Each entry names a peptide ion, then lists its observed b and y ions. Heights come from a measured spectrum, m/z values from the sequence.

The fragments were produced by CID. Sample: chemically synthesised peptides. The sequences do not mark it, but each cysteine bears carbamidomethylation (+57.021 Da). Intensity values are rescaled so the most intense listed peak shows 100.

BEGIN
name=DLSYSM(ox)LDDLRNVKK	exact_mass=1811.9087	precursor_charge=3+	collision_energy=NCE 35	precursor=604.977
# ProductMz;relative abundance;annotation
229.118;6;b2
316.150;3;b3
379.256;4;y6 2+
436.769;3;y7 2+
494.283;1;y8 2+
550.825;3;y9 2+
566.246;4;b5
624.342;3;y10 2+
667.858;28;y11 2+
749.390;37;y12 2+
792.906;100;y13 2+
END

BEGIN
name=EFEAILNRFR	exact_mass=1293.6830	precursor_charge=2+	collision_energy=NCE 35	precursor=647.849
# ProductMz;relative abundance;annotation
277.118;6;b2
322.187;11;y2
353.211;3;y5 2+
406.161;5;b3
445.272;94;y7 2+
477.198;6;b4
478.288;4;y3
509.793;8;y8 2+
583.327;100;y9 2+
590.282;4;b5
592.331;6;y4
703.366;2;b6
705.415;11;y5
818.500;5;y6
889.537;3;y7
973.510;10;b8
1018.579;2;y8
1120.579;15;b9
END

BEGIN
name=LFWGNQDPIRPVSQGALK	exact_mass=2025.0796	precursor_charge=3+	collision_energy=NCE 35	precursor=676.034
# ProductMz;relative abundance;annotation
261.160;5;b2
447.239;3;b3
478.288;2;y9 2+
504.261;2;b4
583.356;12;y11 2+
614.317;2;b10 2+
640.870;6;y12 2+
704.899;3;y13 2+
761.920;10;y14 2+
790.431;38;y15 2+
799.467;3;y8
861.389;3;b7
883.952;100;b16 2+
957.005;3;y17 2+
END

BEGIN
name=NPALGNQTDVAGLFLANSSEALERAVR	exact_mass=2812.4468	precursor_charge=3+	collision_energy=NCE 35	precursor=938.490
# ProductMz;relative abundance;annotation
283.140;2;b3
396.224;3;b4
453.246;1;b5
651.842;2;y12 2+
695.347;2;b7
708.384;1;y13 2+
781.918;3;y14 2+
796.395;2;b8
838.460;2;y15 2+
866.971;10;y16 2+
902.489;13;y17 2+
911.422;2;b9
952.023;8;y18 2+
1009.537;11;y19 2+
1010.490;5;b10
1060.061;25;y20 2+
1124.090;6;y21 2+
1181.111;20;y22 2+
1209.622;100;y23 2+
1266.164;42;y24 2+
1270.641;1;b25 2+
1301.683;6;y25 2+
1302.676;4;y12
1320.175;1;b26 2+
END

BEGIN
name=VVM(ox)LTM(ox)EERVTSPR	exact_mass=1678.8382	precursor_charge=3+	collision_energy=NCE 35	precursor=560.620
# ProductMz;relative abundance;annotation
199.144;6;b2
346.180;8;b3
358.214;1;y6 2+
359.204;2;y3
422.735;4;y7 2+
459.264;3;b4
460.251;4;y4
487.257;4;y8 2+
611.298;17;y10 2+
661.328;4;b11 2+
667.840;36;y11 2+
704.844;1;b12 2+
707.347;1;b6
741.358;100;y12 2+
753.371;2;b13 2+
790.892;3;y13 2+
844.464;1;y7
END